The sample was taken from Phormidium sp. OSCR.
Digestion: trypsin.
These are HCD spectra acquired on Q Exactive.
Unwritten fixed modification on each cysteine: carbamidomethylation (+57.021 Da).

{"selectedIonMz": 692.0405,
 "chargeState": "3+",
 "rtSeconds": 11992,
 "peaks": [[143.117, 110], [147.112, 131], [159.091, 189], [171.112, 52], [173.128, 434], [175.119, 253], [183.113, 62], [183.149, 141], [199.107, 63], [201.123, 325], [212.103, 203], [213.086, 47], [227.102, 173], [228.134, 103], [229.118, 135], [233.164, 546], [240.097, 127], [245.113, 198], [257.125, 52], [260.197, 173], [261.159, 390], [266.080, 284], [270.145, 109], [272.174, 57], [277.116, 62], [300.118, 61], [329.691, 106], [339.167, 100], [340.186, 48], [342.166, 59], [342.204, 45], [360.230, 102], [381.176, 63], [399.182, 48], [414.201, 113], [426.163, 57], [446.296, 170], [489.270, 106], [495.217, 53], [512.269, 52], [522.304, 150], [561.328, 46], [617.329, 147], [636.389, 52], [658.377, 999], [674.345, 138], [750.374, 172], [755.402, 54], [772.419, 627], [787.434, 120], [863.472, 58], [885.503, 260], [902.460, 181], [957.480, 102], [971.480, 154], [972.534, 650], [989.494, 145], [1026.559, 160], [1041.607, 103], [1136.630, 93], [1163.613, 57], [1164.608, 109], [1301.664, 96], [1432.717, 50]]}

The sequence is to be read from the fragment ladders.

The precursor at m/z 692.0405 with charge 3+ has a neutral mass of 2073.100 Da.

y series (read from the C-terminus; start 19.018, water plus a proton):
y1 147.112: +128.094 = K
y2 260.197: +113.085 = L/I
y? 446.296: +186.099 = a gap that fits W, or S + V (order open)
y? 561.328: +115.032 = D
y? 658.377: +97.049 = P
y? 772.419: +114.042 = N
y? 885.503: +113.084 = L/I
y? 972.534: +87.031 = S
Last y ion to whole peptide (MH+): 1101.57 = a gap (residues unknown)

Starting from a proton (1.007), the b series reads from the N-terminus:
b2 261.159: +260.152 = a gap that fits F + L/I (order open)
b3 360.230: +99.071 = V
b4 489.270: +129.040 = E
b5 617.329: +128.059 = Q
b6 674.345: +57.016 = G
b7 787.434: +113.089 = L/I
b8 902.460: +115.026 = D
b9 989.494: +87.034 = S

From b 989.494, y 972.534 and the neutral mass: 113.09 = L/I

Reading, N- to C-terminus: {260.152}VEQGLDSLSLNPD{186.099}LK (unresolved stretches are given as masses). I and L are not distinguished.

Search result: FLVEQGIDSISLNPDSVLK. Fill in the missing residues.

260.152 Da is FL, whose residues add up to 260.152.
186.099 Da is SV, whose residues add up to 186.100.
Its calculated mass is 2073.099 Da, and the precursor gives 2073.100.

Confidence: secure
Peak annotations: 143.12 internal GI-CO; 147.11 y1; 171.11 internal GI; 173.13 internal SI-CO; 183.11 internal SI-H2O; 201.12 internal SI; 212.10 internal NP; 213.09 internal PD; 228.13 internal LN; 229.12 internal VE; 233.16 a2; 260.20 y2; 261.16 b2; 300.12 internal PDS; 329.69 y6^2+; 342.20 internal LVE; 360.23 b3; 414.20 internal VEQG; 446.30 y4; 489.27 b4; 512.27 internal PDSVL; 561.33 y5; 617.33 b5; 658.38 y6; 674.35 b6; 772.42 y7; 787.43 b7; 885.50 y8; 902.46 b8; 971.48 b9-H2O; 972.53 y9; 989.49 b9